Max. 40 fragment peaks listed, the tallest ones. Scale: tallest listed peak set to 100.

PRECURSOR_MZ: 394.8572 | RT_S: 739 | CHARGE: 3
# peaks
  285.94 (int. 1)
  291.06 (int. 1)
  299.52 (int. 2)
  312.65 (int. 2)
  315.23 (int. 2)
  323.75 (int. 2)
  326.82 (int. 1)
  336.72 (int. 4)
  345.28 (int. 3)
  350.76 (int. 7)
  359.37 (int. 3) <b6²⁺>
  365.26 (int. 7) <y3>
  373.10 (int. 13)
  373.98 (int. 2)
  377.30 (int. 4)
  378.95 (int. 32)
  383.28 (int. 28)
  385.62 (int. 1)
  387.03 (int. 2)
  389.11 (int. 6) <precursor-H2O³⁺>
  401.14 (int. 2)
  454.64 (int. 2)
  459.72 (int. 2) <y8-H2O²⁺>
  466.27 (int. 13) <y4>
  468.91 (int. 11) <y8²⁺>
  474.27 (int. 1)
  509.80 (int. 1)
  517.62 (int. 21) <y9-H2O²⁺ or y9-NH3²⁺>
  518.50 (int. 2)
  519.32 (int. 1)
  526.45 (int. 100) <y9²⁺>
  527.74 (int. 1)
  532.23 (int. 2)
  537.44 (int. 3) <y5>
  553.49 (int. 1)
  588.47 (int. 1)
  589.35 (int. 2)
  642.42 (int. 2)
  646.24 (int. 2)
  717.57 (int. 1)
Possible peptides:
1. MDRENATFAK | firm
PTMs: none; Calculated monoisotopic mass: 1181.5499 Da; Precursor mass error: -0.1 ppm; Intensity explained: 56%; Bonds covered: 5 of 9; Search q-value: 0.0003

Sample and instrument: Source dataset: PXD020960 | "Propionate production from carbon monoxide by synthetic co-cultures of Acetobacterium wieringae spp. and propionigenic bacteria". The study's record names Acetobacterium wieringae and Anaerotignum neopropionicum DSM 3847. Sample conditions: strain: Acetobacterium wieringae strain JM + Anaerotignum neopropionicum DSM 3847; material: cell pellet; treatment: carbon monoxide with 20 mM acetate; medium: basal medium with 1 mM formate, 0.1 g/L yeast extract, 20 mM acetate, CO/N2/CO2 (50:30:20) headspace; time: day 4; extract: SDS lysate, in-gel trypsin digest; fraction: gel slice 1. Proteolysis was carried out with trypsin. Acquisition details: instrument LTQ Orbitrap, fragmentation CID. Fragment tolerance: 0.5 m/z.